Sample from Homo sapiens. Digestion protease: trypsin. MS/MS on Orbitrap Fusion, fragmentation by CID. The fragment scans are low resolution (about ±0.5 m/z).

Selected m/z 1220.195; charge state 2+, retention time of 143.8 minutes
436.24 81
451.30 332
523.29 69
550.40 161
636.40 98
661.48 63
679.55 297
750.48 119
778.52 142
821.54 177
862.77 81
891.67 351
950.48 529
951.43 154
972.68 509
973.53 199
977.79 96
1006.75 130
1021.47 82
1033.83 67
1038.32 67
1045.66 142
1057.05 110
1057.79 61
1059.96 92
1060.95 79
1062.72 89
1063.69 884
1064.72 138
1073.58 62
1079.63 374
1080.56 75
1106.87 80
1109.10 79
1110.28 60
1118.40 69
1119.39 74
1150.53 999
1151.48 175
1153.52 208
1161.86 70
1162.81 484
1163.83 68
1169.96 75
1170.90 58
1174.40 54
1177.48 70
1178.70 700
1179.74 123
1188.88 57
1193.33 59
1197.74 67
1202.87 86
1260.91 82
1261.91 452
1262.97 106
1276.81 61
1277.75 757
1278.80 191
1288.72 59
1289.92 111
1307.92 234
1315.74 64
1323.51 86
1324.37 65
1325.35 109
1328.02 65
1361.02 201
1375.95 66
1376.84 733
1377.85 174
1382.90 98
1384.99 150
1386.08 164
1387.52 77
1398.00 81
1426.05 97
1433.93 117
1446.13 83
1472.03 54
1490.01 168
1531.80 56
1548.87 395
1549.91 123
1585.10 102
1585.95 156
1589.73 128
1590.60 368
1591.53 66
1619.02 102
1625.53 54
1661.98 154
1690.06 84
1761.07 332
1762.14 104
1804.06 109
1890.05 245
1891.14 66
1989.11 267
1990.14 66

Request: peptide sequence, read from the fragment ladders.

In neutral form, the 2+ precursor at m/z 1220.195 has a mass of 2438.375 Da.

y ladder, starting at 19.018 for water plus a proton, read from the C-terminus:
y1 451.30: +432.28 = K(+304.21)
y2 550.40: +99.10 = V
y3 679.55: +129.15 = E
y4 778.52: +98.97 = V
y5 891.67: +113.15 = L/I
y6 1006.75: +115.08 = D
y7 1063.69: +56.94 = G
y8 1162.81: +99.12 = V
y9 1261.91: +99.10 = V
y10 1361.02: +99.11 = V
y11 1490.01: +128.99 = E
y12 1619.02: +129.01 = E
y13 1690.06: +71.04 = A
y14 1804.06: +114.00 = N
Spacing between the final y ion and MH+: 635.32 = an open gap

Take a proton (1.007) as the start and read the b series from the N-terminus:
b1 436.24: +435.23 = M with the terminal +304.21
b2 523.29: +87.05 = S
b3 636.40: +113.11 = L/I
b4 750.48: +114.08 = N
b5 821.54: +71.06 = A
b6 950.48: +128.94 = E
b7 1079.63: +129.15 = E
b8 1178.70: +99.07 = V
b9 1277.75: +99.05 = V
b10 1376.84: +99.09 = V
b11 1433.93: +57.09 = G
b12 1548.87: +114.94 = D
b13 1661.98: +113.11 = L/I
b14 1761.07: +99.09 = V
b15 1890.05: +128.98 = E
b16 1989.11: +99.06 = V
Last b -> MH+ - H2O (whole peptide): 432.26 = K(+304.21)

Peptide: (+304.21)-MSINAEEVVVGDLVEVK(+304.21) | calculated mass: 2438.359 Da. The steps do not tell L from I, so the letters chosen there are not shown by the ladders.

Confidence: 99%
Peak assignments:
b1	436.24
y1	451.30
b2	523.29
y2	550.40
b3	636.40
y3-H2O	661.48
y3	679.55
b4	750.48
y4	778.52
b5	821.54
y5	891.67
b6	950.48
b6 13C	951.43
y6	1006.75
y7-H2O	1045.66
b7-NH3	1062.72
y7	1063.69
y7 13C	1064.72
b7	1079.63
b7 13C	1080.56
y8	1162.81
y8 13C	1163.83
b8	1178.70
b8 13C	1179.74
y9	1261.91
y9 13C	1262.97
b9	1277.75
b9 13C	1278.80
y10	1361.02
b10	1376.84
b10 13C	1377.85
b11	1433.93
y11-H2O	1472.03
y11	1490.01
b12-NH3	1531.80
b12	1548.87
b12 13C	1549.91
y12	1619.02
b13	1661.98
y13	1690.06
b14	1761.07
b14 13C	1762.14
y14	1804.06
b15	1890.05
b15 13C	1891.14
b16	1989.11
b16 13C	1990.14